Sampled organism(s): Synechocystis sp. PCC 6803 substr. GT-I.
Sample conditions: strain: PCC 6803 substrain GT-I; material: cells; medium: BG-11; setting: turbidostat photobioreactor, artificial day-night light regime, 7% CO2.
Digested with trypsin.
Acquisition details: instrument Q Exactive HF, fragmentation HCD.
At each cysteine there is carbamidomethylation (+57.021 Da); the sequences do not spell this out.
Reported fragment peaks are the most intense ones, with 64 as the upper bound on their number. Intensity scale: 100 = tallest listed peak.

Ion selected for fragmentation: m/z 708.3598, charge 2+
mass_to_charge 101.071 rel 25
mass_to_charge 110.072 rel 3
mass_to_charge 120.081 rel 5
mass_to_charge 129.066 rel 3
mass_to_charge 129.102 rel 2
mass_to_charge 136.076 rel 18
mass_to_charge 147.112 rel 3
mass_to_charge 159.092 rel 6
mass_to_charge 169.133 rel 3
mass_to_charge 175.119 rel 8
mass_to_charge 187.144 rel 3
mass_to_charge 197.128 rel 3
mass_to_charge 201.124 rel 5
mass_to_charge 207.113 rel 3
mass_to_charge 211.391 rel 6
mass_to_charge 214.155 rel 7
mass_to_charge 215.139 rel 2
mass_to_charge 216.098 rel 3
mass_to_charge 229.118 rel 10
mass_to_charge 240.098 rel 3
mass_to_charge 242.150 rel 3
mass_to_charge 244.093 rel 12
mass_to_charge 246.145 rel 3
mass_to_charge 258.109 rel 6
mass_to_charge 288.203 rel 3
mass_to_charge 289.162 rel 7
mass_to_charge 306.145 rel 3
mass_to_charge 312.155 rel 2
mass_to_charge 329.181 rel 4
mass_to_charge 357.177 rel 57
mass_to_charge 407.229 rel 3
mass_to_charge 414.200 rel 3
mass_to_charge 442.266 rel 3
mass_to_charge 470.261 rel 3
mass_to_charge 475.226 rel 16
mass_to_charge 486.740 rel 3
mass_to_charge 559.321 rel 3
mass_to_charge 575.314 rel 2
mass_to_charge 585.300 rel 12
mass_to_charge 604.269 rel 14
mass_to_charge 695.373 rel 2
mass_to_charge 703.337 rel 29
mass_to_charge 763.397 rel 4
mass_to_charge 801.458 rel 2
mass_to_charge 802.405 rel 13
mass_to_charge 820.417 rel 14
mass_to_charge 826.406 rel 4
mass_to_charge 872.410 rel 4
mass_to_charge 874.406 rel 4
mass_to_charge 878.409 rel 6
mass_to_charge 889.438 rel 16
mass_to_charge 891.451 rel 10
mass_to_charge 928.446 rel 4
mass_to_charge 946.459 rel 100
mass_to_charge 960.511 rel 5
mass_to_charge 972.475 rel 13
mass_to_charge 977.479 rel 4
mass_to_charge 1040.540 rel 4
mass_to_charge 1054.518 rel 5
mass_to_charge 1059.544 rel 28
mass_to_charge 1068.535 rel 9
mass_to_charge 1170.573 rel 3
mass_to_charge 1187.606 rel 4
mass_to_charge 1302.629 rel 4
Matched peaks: 175.12 y1 +R; 289.16 y2 +N; 475.23 y4 +GE; 604.27 y5 +E; 703.34 y6 +V; 802.41 y7 +V; 889.44 y8 +S; 946.46 y9 +G; 1059.54 y10 +I; 1187.61 y11 +Q; 1302.63 y12 +N(deam); 229.12 b2 +IN(deam); 357.18 b3 +Q; 470.26 b4 +I; 872.41 y8-NH3; 928.45 y9-H2O; 1170.57 y11-NH3; 585.30 y11-H2O^2; 695.37 b7-H2O; 201.12 a2; 329.18 a3; 442.27 a4; 214.16 internal QI-CO; 216.10 internal N(deam)Q-CO; 242.15 internal QI; 244.09 internal N(deam)Q; 414.20 internal N(deam)QIG; 101.07 imm(Q)
Candidate sequences:
1. IN(deam)QIGSVVEGENR - 99%
Chemical formula: C58H98N18O23; Monoisotopic mass: 1414.7052 Da; Precursor mass error: -0.1 ppm; Matched intensity: 70%; Cleavages seen: 11 of 12; Neutral mass: 1414.705 Da; Residues the ladder does not order: G10-E11